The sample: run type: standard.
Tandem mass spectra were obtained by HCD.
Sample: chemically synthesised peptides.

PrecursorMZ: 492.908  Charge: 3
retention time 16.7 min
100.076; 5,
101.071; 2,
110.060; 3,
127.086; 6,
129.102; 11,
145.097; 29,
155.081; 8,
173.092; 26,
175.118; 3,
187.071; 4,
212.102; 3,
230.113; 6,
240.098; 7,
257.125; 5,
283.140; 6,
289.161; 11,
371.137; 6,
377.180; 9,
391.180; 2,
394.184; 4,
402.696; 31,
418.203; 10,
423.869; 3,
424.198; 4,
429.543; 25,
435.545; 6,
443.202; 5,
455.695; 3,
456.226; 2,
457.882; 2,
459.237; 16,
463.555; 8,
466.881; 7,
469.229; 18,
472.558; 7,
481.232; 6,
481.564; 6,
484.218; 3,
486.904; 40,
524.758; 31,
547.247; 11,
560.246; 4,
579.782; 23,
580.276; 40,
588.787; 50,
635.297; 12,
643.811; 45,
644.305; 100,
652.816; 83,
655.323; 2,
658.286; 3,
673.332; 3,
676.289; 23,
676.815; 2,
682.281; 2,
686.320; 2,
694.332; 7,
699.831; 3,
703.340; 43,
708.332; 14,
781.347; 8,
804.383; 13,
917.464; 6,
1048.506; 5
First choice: ATQQMIKEEENR [0.99]
PTMs: none; Monoisotopic mass: 1475.7038 Da; Bond coverage: 11 of 11; Order not shown by the fragments: none
Ions assigned:
101.071  Q immonium
145.097  a2
155.081  b2-H2O
173.092  b2
175.118  y1
212.102  int TQ-H2O
230.113  int TQ
257.125  int QQ
283.140  b3-H2O
289.161  y2
394.184  y6-NH3++
402.696  y6++
418.203  y3
435.545  y10+++
459.237  y7++
469.229  y11+++
486.904  parent-H2O+++
524.758  y8++
547.247  y4
560.246  b5
579.782  y9-H2O++
580.276  y9-NH3++
588.787  y9++
643.811  y10-H2O++
644.305  y10-NH3++
652.816  y10++
655.323  b6-H2O
673.332  b6
676.289  y5
694.332  y11-H2O++
703.340  y11++
804.383  y6
917.464  y7
1048.506  y8